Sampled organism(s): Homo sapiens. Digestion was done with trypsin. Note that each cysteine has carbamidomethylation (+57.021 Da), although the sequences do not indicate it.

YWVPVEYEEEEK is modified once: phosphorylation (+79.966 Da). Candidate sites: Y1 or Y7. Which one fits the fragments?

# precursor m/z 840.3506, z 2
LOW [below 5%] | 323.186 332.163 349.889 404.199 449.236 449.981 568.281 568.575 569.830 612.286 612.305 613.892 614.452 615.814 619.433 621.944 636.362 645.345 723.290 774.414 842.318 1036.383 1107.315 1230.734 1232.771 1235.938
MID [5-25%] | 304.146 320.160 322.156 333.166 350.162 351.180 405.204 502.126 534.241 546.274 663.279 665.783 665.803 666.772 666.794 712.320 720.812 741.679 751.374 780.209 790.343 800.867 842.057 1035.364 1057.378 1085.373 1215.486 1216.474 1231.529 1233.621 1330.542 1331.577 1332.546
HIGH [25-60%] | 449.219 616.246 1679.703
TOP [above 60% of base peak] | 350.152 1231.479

The modification is located at Y7, i.e. YWVPVEY(+79.97)EEEEK. A modification at Y7 accounts for b2 at 350.152, b3 at 449.219 and y9 at 1231.479, whereas one at Y1 does not.

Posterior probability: 99%
Ions assigned:
- 350.15: b2
- 1231.48: y9
- 1679.70: parent
- 449.22: b3
- 616.25: y9 2+
- 663.28: y5
- 546.27: b4
- 1330.54: y10
- 322.16: a2
- 534.24: y4
- 1035.36: y7
- 405.20: y3
- 665.78: y10 2+
- 502.13: EY(+79.97)E internal
- 645.35: b5